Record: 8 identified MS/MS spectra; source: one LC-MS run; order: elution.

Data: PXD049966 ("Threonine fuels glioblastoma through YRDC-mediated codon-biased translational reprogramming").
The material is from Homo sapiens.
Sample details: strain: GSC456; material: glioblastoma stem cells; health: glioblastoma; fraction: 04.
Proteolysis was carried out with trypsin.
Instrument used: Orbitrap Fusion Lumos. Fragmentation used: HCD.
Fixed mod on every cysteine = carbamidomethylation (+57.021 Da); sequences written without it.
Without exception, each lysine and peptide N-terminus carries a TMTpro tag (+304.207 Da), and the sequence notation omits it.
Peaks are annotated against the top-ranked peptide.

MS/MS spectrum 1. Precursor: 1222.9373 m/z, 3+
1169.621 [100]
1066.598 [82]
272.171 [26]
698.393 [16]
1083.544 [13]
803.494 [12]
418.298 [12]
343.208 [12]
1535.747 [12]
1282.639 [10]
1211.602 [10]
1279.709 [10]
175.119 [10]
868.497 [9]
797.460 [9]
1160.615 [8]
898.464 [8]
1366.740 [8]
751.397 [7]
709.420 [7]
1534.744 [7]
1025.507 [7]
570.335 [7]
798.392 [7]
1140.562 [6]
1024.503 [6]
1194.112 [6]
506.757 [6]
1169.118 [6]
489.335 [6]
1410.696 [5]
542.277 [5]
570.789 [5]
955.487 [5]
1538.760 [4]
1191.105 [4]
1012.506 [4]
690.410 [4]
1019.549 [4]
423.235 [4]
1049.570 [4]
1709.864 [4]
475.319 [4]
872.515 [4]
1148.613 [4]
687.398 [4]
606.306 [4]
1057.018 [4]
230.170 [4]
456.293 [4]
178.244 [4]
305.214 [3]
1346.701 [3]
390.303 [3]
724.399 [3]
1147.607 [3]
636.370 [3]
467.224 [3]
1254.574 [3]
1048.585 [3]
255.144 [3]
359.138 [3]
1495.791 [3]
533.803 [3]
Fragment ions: {"y10": 1066.598, "y2": 272.171, "y6": 698.393, "b8": 1083.544, "b1": 418.298, "y3": 343.208, "b11": 1282.639, "b10": 1211.602, "y13": 1279.709, "y1": 175.119, "y8": 868.497, "y7": 797.460, "b5": 898.464, "y14": 1366.740, "b4": 751.397, "y5": 570.335, "b9": 1140.562, "b2": 489.335, "b12": 1410.696, "b6": 955.487, "b13": 1538.760, "b7": 1012.506, "b8-CH4SO": 1019.549, "y10-NH3": 1049.570, "b10-CH4SO isotope": 1148.613, "b4-CH4SO": 687.398, "y4": 456.293, "intact tag": 305.214, "b12-CH4SO": 1346.701, "a1": 390.303, "b10-CH4SO": 1147.607, "b3": 636.370, "y10-H2O": 1048.585, "y2-NH3": 255.144, "y10 2+": 533.803}
Peptide call: LAM(+15.99)DFGGAGAAQQGLTDSCQSGGVPTAVQNLAPR picked at isotope +1
Confidence: 98%
Also possible: -

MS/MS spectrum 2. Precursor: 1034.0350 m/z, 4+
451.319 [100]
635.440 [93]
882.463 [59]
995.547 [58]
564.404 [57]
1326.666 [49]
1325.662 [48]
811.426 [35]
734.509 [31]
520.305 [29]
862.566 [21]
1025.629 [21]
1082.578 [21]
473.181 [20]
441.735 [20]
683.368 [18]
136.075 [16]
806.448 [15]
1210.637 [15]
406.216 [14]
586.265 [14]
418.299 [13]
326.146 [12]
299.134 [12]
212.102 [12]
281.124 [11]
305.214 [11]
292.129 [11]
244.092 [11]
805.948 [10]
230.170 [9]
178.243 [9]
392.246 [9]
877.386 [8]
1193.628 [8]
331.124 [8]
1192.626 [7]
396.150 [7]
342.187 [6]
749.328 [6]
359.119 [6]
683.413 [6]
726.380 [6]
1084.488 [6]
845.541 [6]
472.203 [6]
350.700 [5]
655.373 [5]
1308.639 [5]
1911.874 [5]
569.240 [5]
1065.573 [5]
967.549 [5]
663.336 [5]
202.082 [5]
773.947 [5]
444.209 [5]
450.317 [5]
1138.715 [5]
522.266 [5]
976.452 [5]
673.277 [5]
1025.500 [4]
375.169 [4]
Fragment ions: {"y1": 451.319, "y3": 635.440, "b5": 882.463, "b6": 995.547, "y2": 564.404, "b9 isotope": 1326.666, "b9": 1325.662, "b4": 811.426, "y4": 734.509, "b2": 520.305, "y5": 862.566, "y6": 1025.629, "b7": 1082.578, "int PNNM(+15.99)": 473.181, "b3": 683.368, "Y immonium": 136.075, "y11 2+ isotope": 806.448, "b8": 1210.637, "int PNNM(+15.99)I": 586.265, "int PNN": 326.146, "int PNS": 299.134, "int PN": 212.102, "int PNS-H2O": 281.124, "intact tag": 305.214, "int QY": 292.129, "int QD": 244.092, "y11 2+": 805.948, "b1": 392.246, "b8-H2O isotope": 1193.628, "int SQD": 331.124, "b8-H2O": 1192.626, "int PNNM(+15.99)IY": 749.328, "int DQD": 359.119, "y5-NH3": 845.541, "int LDQD": 472.203, "a3": 655.373, "b9-NH3": 1308.639, "a6": 967.549, "int NS": 202.082, "y11-CH4SO 2+": 773.947, "int LSQD": 444.209, "y7": 1138.715, "int NM(+15.99)I": 375.169}
Peptide call: SQYQALSQDPNSLSNLDQDLPNNM(+15.99)IYQVAIK picked at isotope +1
Confidence: 95%
Also possible: -

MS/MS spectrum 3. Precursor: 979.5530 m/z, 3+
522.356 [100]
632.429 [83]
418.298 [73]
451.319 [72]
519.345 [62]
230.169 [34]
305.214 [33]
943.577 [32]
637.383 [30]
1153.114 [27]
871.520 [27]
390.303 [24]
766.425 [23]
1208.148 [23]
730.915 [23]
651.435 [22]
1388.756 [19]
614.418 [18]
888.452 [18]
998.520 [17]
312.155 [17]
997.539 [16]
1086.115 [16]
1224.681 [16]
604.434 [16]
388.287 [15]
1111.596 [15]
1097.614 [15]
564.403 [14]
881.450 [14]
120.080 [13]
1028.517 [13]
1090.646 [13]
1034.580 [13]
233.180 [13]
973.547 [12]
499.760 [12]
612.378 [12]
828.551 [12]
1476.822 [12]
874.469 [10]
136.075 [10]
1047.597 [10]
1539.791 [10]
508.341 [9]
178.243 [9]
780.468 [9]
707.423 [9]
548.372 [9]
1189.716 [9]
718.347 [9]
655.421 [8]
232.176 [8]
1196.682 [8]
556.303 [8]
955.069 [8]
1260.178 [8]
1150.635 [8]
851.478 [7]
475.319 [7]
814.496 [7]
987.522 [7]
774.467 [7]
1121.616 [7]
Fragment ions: {"y2": 522.356, "b3": 632.429, "b1": 418.298, "y1": 451.319, "b2": 519.345, "intact tag": 305.214, "b6": 943.577, "y3": 637.383, "y15 2+": 1153.114, "a1": 390.303, "y4": 766.425, "b16 2+": 1208.148, "y7 2+": 730.915, "b3-H2O": 614.418, "int PVD": 312.155, "y12 2+": 997.539, "b14 2+": 1086.115, "a3": 604.434, "y5": 881.450, "F immonium": 120.080, "y6": 1028.517, "b7": 1090.646, "prec-H2O 3+": 973.547, "b5": 828.551, "b11": 1476.822, "y10 2+": 874.469, "b8": 1189.716, "b12 2+": 955.069, "y17 2+": 1260.178, "b15 2+": 1150.635}
Peptide call: ITLPVDFVTADKFDEN(+0.98)AK
Confidence: 99%
Also possible: -

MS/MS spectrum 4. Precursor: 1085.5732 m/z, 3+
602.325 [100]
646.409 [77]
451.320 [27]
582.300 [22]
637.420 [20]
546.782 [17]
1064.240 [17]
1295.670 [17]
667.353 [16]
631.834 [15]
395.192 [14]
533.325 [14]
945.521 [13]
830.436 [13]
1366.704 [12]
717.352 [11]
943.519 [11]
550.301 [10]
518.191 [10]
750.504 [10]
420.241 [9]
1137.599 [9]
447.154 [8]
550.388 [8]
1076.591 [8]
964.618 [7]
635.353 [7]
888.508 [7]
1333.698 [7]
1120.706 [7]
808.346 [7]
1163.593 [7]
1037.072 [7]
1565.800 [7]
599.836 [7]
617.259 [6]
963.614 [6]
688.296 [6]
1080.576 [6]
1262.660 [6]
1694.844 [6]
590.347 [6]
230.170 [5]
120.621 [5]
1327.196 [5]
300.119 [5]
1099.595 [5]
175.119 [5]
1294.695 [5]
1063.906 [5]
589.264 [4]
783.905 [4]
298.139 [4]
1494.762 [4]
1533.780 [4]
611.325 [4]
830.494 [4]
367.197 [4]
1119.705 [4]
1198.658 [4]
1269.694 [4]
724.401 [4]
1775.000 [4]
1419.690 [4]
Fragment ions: {"y6": 602.325, "b3": 646.409, "prec-CH4SO 3+ isotope": 1064.240, "y13": 1295.670, "b2": 533.325, "b6": 945.521, "y8": 830.436, "y14": 1366.704, "y7": 717.352, "y9": 943.519, "int PSDM(+15.99)A": 518.191, "b1": 420.241, "y11": 1137.599, "int PSDM(+15.99)": 447.154, "b10": 1333.698, "b8": 1163.593, "y16": 1565.800, "int PSDM(+15.99)AV": 617.259, "y10": 1080.576, "b9": 1262.660, "y17": 1694.844, "int PSD": 300.119, "b8-CH4SO": 1099.595, "y1": 175.119, "prec-CH4SO 3+": 1063.906, "y15": 1494.762, "b5": 830.494, "b9-CH4SO": 1198.658, "b10-CH4SO": 1269.694}
Peptide call: DLLPSDM(+15.99)AVALLEAQAGTGHIIDPATSAR picked at isotope +1
Confidence: 99%
Also possible: -

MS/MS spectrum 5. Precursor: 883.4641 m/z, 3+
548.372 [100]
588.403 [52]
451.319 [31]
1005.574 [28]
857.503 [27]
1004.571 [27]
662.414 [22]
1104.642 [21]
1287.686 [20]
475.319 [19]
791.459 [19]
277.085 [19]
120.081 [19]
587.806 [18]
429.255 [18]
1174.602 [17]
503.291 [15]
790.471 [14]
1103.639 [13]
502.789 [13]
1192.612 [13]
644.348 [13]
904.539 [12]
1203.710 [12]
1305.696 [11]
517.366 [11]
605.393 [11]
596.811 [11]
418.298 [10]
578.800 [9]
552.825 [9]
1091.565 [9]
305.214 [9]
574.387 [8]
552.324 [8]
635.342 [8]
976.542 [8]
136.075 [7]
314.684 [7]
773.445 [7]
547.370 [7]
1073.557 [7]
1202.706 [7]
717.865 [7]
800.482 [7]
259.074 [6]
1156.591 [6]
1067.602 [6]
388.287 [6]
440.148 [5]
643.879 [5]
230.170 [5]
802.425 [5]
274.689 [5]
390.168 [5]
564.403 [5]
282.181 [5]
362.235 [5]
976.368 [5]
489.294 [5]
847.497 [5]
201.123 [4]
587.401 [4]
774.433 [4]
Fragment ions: {"y2": 548.372, "b3": 588.403, "y1": 451.319, "y3": 662.414, "b9-H2O": 1287.686, "b2": 475.319, "y4": 791.459, "int M(+15.99)E": 277.085, "b8-H2O": 1174.602, "b4": 790.471, "b8": 1192.612, "y5": 904.539, "b9": 1305.696, "b7": 1091.565, "intact tag": 305.214, "b6": 976.542, "Y immonium": 136.075, "y4-H2O": 773.445, "b7-H2O": 1073.557, "int M(+15.99)E-H2O": 259.074, "y6": 1067.602, "int M(+15.99)EY": 440.148, "y2 2+": 274.689, "int LM(+15.99)E": 390.168, "b1": 362.235, "b5": 847.497, "y4-NH3": 774.433}
Peptide call: GIIW(+15.99)GEDTLM(+15.99)EYLENPK
Confidence: 90%
Also possible: -

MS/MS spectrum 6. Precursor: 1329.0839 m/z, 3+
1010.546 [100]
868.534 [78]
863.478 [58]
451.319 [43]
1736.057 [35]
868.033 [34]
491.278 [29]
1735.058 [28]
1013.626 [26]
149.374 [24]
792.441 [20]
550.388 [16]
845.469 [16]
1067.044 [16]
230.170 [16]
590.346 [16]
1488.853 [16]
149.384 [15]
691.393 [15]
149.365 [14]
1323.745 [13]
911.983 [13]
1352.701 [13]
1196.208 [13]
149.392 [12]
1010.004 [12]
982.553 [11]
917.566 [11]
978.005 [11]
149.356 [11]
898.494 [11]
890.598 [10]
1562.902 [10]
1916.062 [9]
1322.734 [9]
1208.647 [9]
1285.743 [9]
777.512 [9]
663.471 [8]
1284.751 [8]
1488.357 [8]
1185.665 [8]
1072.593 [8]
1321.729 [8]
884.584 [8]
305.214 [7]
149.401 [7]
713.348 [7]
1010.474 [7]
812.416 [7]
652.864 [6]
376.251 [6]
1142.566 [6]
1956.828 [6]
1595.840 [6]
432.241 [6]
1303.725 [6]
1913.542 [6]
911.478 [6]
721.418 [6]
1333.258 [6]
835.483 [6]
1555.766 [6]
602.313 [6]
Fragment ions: {"b7": 1010.546, "y10 2+ isotope": 868.534, "b6": 863.478, "y1": 451.319, "y10 isotope": 1736.057, "y10 2+": 868.033, "b2": 491.278, "y10": 1735.058, "b5": 792.441, "y2": 550.388, "b6-H2O": 845.469, "b3": 590.346, "b4": 691.393, "y19-NH3 2+": 1323.745, "a7": 982.553, "y11 2+": 917.566, "y5": 890.598, "prec-H2O 3+": 1322.734, "b9": 1208.647, "y4": 777.512, "y3": 663.471, "b10": 1321.729, "intact tag": 305.214, "b1": 376.251, "b25-NH3 2+": 1595.840, "a6": 835.483}
Peptide call: ADVTTAFPTLGTDQVSELVPGKEELNIVK picked at isotope +1
Confidence: 98%
Also possible: -

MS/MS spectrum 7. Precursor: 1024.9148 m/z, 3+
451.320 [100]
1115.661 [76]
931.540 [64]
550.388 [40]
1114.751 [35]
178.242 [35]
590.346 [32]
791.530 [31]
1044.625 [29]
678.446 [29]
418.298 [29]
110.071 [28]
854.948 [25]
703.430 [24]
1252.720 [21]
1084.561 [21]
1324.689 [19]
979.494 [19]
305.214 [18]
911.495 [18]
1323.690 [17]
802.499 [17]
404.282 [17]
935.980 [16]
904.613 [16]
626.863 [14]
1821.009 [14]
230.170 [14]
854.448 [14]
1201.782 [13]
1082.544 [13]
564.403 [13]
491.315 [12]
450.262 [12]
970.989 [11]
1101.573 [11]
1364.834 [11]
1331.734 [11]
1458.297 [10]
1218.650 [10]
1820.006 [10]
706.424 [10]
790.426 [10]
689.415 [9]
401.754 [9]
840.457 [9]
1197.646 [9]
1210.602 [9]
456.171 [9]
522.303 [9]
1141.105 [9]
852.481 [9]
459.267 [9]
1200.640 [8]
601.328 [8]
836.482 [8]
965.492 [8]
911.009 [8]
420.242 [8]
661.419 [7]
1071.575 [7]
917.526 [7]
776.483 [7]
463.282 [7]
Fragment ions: {"y1": 451.320, "b8": 1115.661, "b6": 931.540, "y2": 550.388, "y7": 1114.751, "b3": 590.346, "y4": 791.530, "b7": 1044.625, "y3": 678.446, "b1": 418.298, "H immonium": 110.071, "b13 2+ isotope": 854.948, "b4": 703.430, "b9": 1252.720, "b17 2+": 1084.561, "b15 2+": 979.494, "intact tag": 305.214, "b5": 802.499, "b14 2+": 935.980, "y5": 904.613, "b9 2+": 626.863, "y13 isotope": 1821.009, "b13 2+": 854.448, "y8": 1201.782, "b15-NH3 2+": 970.989, "y9": 1364.834, "y13": 1820.006, "b19 2+": 1197.646, "int PNDE": 456.171, "b18 2+": 1141.105, "y3-NH3": 661.419}
Peptide call: LGDIVEIAHPNDEYSPLLLQVK picked at isotope +1
Confidence: 99%
Also possible: -

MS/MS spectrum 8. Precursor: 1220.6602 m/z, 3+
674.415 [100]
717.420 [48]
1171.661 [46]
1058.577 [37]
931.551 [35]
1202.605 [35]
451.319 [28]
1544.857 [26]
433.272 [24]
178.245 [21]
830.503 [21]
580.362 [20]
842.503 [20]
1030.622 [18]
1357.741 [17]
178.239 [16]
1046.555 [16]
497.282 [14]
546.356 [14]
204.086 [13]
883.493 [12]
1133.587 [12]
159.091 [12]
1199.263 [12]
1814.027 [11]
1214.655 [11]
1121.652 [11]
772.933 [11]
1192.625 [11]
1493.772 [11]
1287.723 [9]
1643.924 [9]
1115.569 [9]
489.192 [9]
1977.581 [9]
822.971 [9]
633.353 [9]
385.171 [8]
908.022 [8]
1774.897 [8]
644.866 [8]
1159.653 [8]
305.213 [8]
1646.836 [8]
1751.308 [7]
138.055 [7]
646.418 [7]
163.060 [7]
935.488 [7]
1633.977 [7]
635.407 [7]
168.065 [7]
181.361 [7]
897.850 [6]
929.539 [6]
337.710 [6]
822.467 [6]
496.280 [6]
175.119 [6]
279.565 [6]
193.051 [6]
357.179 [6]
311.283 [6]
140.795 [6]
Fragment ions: {"b3": 674.415, "y3": 717.420, "b8": 1171.661, "b7": 1058.577, "y5": 931.551, "y1": 451.319, "y11": 1544.857, "b1": 433.272, "y4": 830.503, "y2": 580.362, "b5": 842.503, "y6": 1030.622, "b9": 1357.741, "b2": 546.356, "W immonium": 159.091, "y14": 1814.027, "prec-NH3 3+": 1214.655, "y11 2+": 772.933, "y8": 1287.723, "y12": 1643.924, "y12 2+ isotope": 822.971, "int PASE": 385.171, "b14": 1774.897, "y7": 1159.653, "intact tag": 305.213, "b12": 1646.836, "a3": 646.418, "b6": 929.539, "y12 2+": 822.467, "int QEV": 357.179}
Peptide call: QLQPASELWSSDGAAGLVGSLQEVTIHEK picked at isotope +1
Confidence: 99%
Also possible: -